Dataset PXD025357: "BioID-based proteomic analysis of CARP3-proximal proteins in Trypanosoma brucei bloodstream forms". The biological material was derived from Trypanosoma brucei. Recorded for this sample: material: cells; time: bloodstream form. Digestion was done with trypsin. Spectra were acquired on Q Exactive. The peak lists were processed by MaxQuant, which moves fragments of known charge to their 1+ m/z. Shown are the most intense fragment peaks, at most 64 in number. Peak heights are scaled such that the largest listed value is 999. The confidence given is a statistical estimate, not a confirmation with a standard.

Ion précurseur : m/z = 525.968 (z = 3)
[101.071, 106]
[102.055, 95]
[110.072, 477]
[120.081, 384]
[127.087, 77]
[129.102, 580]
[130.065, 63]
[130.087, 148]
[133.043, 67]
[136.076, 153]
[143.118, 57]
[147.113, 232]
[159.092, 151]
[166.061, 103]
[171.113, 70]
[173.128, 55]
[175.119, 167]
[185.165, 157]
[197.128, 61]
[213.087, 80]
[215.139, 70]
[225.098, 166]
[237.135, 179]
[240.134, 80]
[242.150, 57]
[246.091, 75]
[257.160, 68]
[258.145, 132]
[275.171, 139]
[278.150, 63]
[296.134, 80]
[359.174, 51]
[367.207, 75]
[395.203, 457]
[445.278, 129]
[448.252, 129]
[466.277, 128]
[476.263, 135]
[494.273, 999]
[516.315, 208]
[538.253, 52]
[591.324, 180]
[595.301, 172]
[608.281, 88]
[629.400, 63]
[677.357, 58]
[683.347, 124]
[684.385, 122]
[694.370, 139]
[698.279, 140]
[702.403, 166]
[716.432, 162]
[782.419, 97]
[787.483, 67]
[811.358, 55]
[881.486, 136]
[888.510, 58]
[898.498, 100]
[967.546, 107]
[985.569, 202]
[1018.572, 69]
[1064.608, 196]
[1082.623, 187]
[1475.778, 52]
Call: HSAVVPPTASLAGLQK [confident]
Elemental formula: C70H118N20O21 | Theoretical neutral mass: 1574.8780 Da | Share of listed intensity explained: 58% | Bonds covered: 12 of 15 | Source protein: SET domain-containing protein (Tb09.211.1620, Q38DZ4) | Position in protein: 266-281 | Measured neutral mass: 1574.882 Da
Fragment matches:
Q immonium	101.07
H immonium	110.07
y1-18	129.10
y1-17	130.09
internal AV-28	143.12
y1	147.11
internal AV	171.11
internal VP	197.13
b2	225.10
internal LQ	242.15
y2-18	257.16
y2-17	258.15
y2	275.17
b3	296.13
a4	367.21
b4	395.20
y4	445.28
a5	466.28
b5-18	476.26
b5	494.27
y5	516.32
b6	591.32
y6	629.40
y7	716.43
y9	888.51
y10	985.57
y11-18	1064.61
y11	1082.62